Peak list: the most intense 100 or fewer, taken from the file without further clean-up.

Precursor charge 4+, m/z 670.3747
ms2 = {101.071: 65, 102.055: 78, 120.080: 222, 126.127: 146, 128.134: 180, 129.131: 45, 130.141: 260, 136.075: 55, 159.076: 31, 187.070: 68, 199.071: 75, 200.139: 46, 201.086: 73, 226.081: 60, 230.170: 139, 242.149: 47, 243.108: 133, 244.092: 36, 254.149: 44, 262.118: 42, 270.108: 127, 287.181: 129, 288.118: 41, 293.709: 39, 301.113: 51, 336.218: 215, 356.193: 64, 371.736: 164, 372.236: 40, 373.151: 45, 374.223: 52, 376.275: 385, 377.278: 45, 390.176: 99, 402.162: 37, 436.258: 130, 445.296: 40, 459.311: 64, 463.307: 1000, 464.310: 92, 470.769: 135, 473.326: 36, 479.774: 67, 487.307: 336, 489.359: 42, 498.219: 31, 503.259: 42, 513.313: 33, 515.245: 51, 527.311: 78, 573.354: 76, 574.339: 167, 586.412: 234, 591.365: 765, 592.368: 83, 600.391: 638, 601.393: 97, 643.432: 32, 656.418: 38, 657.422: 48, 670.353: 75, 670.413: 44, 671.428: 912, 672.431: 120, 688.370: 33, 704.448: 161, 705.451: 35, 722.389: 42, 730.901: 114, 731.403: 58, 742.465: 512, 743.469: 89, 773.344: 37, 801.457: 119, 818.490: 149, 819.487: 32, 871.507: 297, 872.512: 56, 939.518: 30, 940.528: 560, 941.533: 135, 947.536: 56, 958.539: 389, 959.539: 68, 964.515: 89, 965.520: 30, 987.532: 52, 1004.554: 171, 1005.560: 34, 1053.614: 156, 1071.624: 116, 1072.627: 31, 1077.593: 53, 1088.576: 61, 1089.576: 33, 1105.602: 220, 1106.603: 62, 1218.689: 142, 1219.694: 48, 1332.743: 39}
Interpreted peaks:
376.275 y1 +K[+229.1629]
463.307 y2 +S
591.365 y3 +Q
704.448 y4 +L
818.490 y5 +N
947.536 y6 +E
1004.554 y7 +G
1105.602 y8 +T
730.901 y11²⁺ +NQL
374.223 b2 +[+229.1629]-SG
487.307 b3 +I
600.391 b4 +L
742.465 b6 +AA
871.507 b7 +E
958.539 b8 +S
1071.624 b9 +I
1218.689 b10 +F
1332.743 b11 +N
445.296 y2-H2O
573.354 y3-H2O
574.339 y3-NH3
287.181 y3-H2O²⁺
987.532 y7-NH3
1088.576 y8-NH3
722.389 y11-NH3²⁺
940.528 b8-H2O
1053.614 b9-H2O
459.311 a3
159.076 internal-TG
187.070 internal-GE
201.086 internal-AE
226.081 internal-EN-H2O
242.149 internal-QL
243.108 internal-NQ
244.092 internal-EN
262.118 internal-FN
270.108 internal-AES-H2O
288.118 internal-AES
301.113 internal-GEN
356.193 internal-NQL
390.176 internal-FNQ
402.162 internal-TGEN
503.259 internal-IFNQ
101.071 imm Q
102.055 imm E
120.080 imm F
230.170 intact tag
126.127 reporter
128.134 reporter
129.131 reporter
130.141 reporter
377.278 y1 M+1
464.310 y2 M+1
592.368 y3 M+1
601.393 b4 M+1
705.451 y4 M+1
731.403 y11²⁺ M+1
743.469 b6 M+1
819.487 y5 M+1
872.512 b7 M+1
941.533 b8-H2O M+1
959.539 b8 M+1
1005.560 y7 M+1
1072.627 b9 M+1
1089.576 y8-NH3 M+1
1106.603 y8 M+1
1219.694 b10 M+1
What it could be:
1. [+229.1629]-SGILAAESIFNQLTGENLQSK[+229.1629]	0.99
PTMs: a TMT 6/10/11-plex tag on the N-terminus and a TMT 6/10/11-plex tag on K21 | Backbone bonds with an ion: 17 of 20 | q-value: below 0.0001 | Protein: Electron transfer flavoprotein-ubiquinone oxidoreductase (ETFDH, U5Q9M7) | Position in protein: 406-426 | Precursor neutral mass: 2677.470 Da | Order not fixed by the main ion series: S1-G2, Q12-L13
Further peaks fit a co-eluting peptide: [+229.1629]-SLEEIYLFSLPIK[+229.1629], charge 3, m/z 670.74; its peaks: y2 489.359, y3 586.412, b4 688.370, b5 801.457, b6 964.515

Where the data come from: The biological material was derived from Felis catus. The sample: material: kidney medulla. The proteins were cleaved with trypsin. Acquisition was done on Orbitrap Fusion Lumos.